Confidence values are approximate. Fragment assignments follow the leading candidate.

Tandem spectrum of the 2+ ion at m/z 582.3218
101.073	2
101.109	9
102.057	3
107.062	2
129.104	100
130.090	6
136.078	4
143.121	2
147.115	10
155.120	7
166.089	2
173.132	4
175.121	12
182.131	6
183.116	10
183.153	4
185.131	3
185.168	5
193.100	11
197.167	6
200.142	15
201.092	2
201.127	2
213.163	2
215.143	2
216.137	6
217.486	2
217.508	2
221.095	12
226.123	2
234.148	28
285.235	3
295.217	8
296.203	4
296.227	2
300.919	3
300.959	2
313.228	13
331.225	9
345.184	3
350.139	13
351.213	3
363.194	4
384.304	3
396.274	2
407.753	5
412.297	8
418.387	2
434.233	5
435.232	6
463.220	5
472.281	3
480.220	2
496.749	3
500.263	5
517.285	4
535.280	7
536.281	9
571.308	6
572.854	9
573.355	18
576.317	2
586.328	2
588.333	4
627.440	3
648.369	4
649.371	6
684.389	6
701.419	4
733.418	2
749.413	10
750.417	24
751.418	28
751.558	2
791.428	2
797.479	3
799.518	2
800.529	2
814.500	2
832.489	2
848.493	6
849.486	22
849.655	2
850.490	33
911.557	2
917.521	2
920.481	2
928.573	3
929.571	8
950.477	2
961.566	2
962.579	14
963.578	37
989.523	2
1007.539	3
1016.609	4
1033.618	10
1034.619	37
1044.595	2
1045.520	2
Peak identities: b3 350.139, y1 175.121, b2 221.095, a2 193.100, y2 331.225, y5-NH3 571.308, a4 435.232, y6-NH3 684.389, y7++ 407.753, b4 463.220, y4-NH3 500.263, y6 701.419, y5 588.333, y4 517.285, Y immonium 136.078, y8++ 472.281, E immonium 102.057, y6++ 351.213, y7-NH3 797.479, b9 989.523, b5 576.317, y7 814.500
Best hit: GYEIIAGERR
Probability correct: 0.90
Modifications: none | Calculated mass: 1162.6095 Da | Share of listed intensity explained: 16% | Cleavages seen: 7 of 9 | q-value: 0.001 | Order not fixed by the main ion series: G1-Y2, G7-E8

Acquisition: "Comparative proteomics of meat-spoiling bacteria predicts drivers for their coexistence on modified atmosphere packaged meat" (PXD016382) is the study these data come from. Experimental condition: material: bacterial cells; medium: meat simulation medium; time: exponential growth phase. Digestion: trypsin. These are HCD spectra acquired on Q Exactive HF-X.